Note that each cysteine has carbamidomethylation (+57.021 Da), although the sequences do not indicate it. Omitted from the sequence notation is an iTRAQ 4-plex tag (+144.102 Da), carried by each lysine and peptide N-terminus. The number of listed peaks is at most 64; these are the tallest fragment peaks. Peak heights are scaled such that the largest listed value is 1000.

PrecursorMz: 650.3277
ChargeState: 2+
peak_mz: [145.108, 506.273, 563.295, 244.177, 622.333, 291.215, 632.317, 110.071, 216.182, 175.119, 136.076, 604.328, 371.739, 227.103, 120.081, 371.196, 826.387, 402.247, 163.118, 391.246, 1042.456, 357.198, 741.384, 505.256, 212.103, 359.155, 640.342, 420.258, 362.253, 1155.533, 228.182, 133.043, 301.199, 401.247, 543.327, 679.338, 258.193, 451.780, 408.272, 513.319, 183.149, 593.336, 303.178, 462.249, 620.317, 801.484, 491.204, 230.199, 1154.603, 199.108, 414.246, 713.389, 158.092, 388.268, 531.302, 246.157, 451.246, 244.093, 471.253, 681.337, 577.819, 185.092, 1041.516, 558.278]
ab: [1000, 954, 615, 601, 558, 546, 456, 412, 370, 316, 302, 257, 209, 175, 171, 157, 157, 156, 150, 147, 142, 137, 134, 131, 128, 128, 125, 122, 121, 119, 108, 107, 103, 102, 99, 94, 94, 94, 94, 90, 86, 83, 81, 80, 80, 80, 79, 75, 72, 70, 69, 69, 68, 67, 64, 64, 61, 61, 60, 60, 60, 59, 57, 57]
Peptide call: ITDCSQYLR
Confidence: probable
Modifications: only the fixed ones
Formula: C52[13C]3H90N15[15N]O18S
Calculated monoisotopic mass: 1298.6411 Da
Precursor error: -0.2 ppm
Matched intensity: 19%
Bonds covered: 3 of 8
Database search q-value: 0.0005
Source protein: WD repeat-containing protein 19 (Wdr19, Q3UGF1)
Precursor neutral mass: 1298.641 Da
Peak annotations:
133.043	immonium C(cam)
136.076	immonium Y
145.108	cleaved tag
158.092	y1-NH3
175.119	y1
230.199	a1
258.193	b1
826.387	y6
1042.456	y8

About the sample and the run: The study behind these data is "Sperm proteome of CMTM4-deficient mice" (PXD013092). The biological source of the sample is Mus musculus. Sample details: material: sperm; itraq mix: Cmtm4 knockout and wild type. Digestion protease: trypsin. Measured on Q Exactive.